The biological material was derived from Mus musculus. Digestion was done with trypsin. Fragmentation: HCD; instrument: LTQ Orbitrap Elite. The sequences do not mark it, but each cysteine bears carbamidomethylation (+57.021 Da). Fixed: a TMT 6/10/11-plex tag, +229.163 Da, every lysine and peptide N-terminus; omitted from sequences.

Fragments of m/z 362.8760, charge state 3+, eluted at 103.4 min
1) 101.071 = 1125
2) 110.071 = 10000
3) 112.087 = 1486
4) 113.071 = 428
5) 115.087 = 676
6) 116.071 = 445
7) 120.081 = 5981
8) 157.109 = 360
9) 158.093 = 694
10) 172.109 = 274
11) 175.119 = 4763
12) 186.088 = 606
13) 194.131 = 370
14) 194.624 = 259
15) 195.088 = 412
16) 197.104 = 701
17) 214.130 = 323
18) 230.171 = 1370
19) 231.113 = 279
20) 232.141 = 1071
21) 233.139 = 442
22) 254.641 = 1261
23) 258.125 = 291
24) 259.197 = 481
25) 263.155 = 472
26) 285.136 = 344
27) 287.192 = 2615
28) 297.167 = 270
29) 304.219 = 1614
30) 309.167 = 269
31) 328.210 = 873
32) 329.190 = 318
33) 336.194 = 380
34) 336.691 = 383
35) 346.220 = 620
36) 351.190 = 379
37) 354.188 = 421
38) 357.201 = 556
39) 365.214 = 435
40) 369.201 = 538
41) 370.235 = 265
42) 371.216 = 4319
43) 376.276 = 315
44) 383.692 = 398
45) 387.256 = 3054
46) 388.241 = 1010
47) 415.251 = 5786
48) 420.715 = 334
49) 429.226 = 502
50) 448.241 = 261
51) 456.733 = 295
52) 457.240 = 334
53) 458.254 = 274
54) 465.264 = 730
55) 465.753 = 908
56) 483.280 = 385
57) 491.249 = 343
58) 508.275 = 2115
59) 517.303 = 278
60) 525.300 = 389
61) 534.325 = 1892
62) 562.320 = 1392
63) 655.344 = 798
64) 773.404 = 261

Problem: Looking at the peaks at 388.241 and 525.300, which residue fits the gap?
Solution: Subtraction gives 137.059, which matches the residue mass of histidine (H) (137.059).

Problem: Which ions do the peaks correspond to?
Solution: 175.119 [y1 +R] | 388.241 [y3 +GR] | 194.624 [y3++] | 525.300 [y4 +H] | 263.155 [y4++] | 336.691 [y5++ +F] | 287.192 [b1 +G] | 415.251 [b2 +Q] | 562.320 [b3 +F] | 157.109 [y1-H2O] | 158.093 [y1-NH3] | 371.216 [y3-NH3] | 508.275 [y4-NH3] | 254.641 [y4-NH3++] | 655.344 [y5-NH3] | 448.241 [b6-NH3++] | 259.197 [a1] | 387.256 [a2] | 534.325 [a3] | 357.201 [parent-NH3+++] | 195.088 [internal HG] | 214.130 [internal GR] | 285.136 [internal FH] | 351.190 [internal HGR] | 101.071 [immonium Q] | 110.071 [immonium H] | 112.087 [immonium R-NH3] | 120.081 [immonium F] | 230.171 [cleaved tag]

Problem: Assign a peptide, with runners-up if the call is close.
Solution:
1) GQFHGRR (high)